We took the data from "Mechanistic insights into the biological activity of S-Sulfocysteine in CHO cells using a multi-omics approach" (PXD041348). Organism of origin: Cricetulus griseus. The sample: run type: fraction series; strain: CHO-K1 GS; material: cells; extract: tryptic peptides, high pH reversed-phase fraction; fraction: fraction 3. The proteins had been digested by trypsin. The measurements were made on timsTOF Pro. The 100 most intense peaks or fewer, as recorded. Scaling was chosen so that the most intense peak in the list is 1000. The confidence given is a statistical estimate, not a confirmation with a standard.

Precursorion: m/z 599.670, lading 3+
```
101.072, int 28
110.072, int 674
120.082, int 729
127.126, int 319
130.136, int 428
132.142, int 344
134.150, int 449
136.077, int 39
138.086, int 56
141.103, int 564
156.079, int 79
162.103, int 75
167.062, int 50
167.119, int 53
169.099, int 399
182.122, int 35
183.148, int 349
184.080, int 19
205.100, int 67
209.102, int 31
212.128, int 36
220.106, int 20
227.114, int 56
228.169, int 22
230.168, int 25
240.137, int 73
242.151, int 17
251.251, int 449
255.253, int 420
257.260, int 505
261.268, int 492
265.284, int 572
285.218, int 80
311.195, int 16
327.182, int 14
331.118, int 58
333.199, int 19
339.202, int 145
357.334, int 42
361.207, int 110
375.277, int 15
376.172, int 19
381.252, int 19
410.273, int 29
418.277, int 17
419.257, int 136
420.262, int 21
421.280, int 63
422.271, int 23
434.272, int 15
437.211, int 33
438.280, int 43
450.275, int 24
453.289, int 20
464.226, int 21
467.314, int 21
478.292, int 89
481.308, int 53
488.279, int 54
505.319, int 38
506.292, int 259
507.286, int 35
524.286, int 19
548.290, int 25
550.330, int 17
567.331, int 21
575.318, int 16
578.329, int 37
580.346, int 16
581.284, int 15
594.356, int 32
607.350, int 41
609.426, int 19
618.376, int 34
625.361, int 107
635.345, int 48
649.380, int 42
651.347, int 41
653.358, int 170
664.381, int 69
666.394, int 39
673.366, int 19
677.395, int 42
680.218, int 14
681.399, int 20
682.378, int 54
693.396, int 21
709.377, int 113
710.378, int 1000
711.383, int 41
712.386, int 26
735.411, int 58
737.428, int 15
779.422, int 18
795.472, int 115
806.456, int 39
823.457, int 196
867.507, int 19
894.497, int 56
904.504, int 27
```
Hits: {"(tmtpro)-NSFGLAPAAPLQVHA": "99%"}
Mods: a TMTpro tag on the N-terminus; Formula: C76[13C]7H130N20[15N]2O22; Intensity explained: 49%; Bonds covered: 11 of 14; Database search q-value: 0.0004; Termini: one end was not made by the enzyme
What each peak is:
immonium Q 101.072
immonium H 110.072
immonium F 120.082
reporter ion 127.126
reporter ion 130.136
reporter ion 132.142
reporter ion 134.150
y2-H2O 209.102
y2 227.114
GLA internal 242.151
PLQ internal 339.202
b1 419.257
b1 M+1 420.262
y4-NH3 437.211
a2 478.292
b2-H2O 488.279
b2 506.292
y5 567.331
PAAPLQ internal 578.329
a3 625.361
b3-H2O 635.345
b3 653.358
y6 664.381
b4 710.378
b4 M+1 711.383
b4 M+2 712.386
y7 735.411
a5 795.472
y8 806.456
b5 823.457
b6 894.497